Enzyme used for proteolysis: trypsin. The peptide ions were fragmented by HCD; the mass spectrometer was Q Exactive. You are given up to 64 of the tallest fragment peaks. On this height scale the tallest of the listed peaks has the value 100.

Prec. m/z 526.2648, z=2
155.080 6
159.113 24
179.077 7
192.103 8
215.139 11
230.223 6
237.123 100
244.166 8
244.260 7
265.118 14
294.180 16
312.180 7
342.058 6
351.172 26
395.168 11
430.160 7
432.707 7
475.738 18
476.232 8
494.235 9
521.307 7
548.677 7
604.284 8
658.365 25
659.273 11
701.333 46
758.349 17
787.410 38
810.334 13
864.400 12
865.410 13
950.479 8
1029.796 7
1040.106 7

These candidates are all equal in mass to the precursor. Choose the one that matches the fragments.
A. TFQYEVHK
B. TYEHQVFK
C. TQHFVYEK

Candidate B.

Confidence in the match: very high
What each peak is:
237.123  a2
265.118  b2
294.180  y2
395.168  internal EHQ
475.738  y7(2+)
494.235  internal EHQV
521.307  y4
658.365  y5
659.273  b5
758.349  b6
787.410  y6
950.479  y7